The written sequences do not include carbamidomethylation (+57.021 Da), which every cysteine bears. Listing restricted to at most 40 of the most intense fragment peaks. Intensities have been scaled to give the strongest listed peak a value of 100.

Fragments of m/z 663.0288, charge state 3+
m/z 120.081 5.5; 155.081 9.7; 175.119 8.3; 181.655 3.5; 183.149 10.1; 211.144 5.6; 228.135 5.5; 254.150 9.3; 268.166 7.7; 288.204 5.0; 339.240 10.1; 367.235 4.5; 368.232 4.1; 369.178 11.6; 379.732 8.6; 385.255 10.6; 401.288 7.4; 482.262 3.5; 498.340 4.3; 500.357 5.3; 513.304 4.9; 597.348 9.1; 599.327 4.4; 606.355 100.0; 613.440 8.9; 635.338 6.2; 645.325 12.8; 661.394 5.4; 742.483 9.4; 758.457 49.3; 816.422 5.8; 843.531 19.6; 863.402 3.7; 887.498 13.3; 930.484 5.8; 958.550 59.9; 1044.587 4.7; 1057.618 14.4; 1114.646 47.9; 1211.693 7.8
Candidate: VQTAITMGQVAEPYLPLR (firm, 99%)
Calculated monoisotopic mass: 1986.0608 Da
Mass error: +1.9 ppm
Share of listed intensity explained: 21%
Backbone bonds with an ion: 8 of 17
From protein: Uridylate kinase (pyrH, P9WHK5)
Protein's organism: Mycobacterium tuberculosis
Measured neutral mass: 1986.065 Da
Annotated peaks:
m/z 120.081 5.5 (none); 155.081 9.7 (none); 175.119 8.3 (y1); 181.655 3.5 (none); 183.149 10.1 (none); 211.144 5.6 (none); 228.135 5.5 (b2); 254.150 9.3 (none); 268.166 7.7 (none); 288.204 5.0 (y2); 339.240 10.1 (none); 367.235 4.5 (none); 368.232 4.1 (y3-NH3); 369.178 11.6 (none); 379.732 8.6 (y6++); 385.255 10.6 (y3); 401.288 7.4 (none); 482.262 3.5 (none); 498.340 4.3 (y4); 500.357 5.3 (none); 513.304 4.9 (b5); 597.348 9.1 (none); 599.327 4.4 (none); 606.355 100.0 (none); 613.440 8.9 (none); 635.338 6.2 (none); 645.325 12.8 (none); 661.394 5.4 (none); 742.483 9.4 (none); 758.457 49.3 (y6); 816.422 5.8 (none); 843.531 19.6 (none); 863.402 3.7 (none); 887.498 13.3 (y7); 930.484 5.8 (none); 958.550 59.9 (none); 1044.587 4.7 (none); 1057.618 14.4 (none); 1114.646 47.9 (none); 1211.693 7.8 (none)
Another precursor seems to contribute: LPGVDTELVILR/2 at m/z 662.90, with b2 at 211.144 | b3 at 268.166 | b4 at 367.235 | y3 at 401.288 | b5 at 482.262 | y4 at 500.357 | y5 at 613.440 | y6 at 742.483 | y7 at 843.531 | y10 at 1114.646 | y11 at 1211.693

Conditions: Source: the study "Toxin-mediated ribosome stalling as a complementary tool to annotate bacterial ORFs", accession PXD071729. Species of origin: Mycobacterium tuberculosis H37Rv. enzyme=trypsin. Mass spectrometer: Orbitrap Eclipse.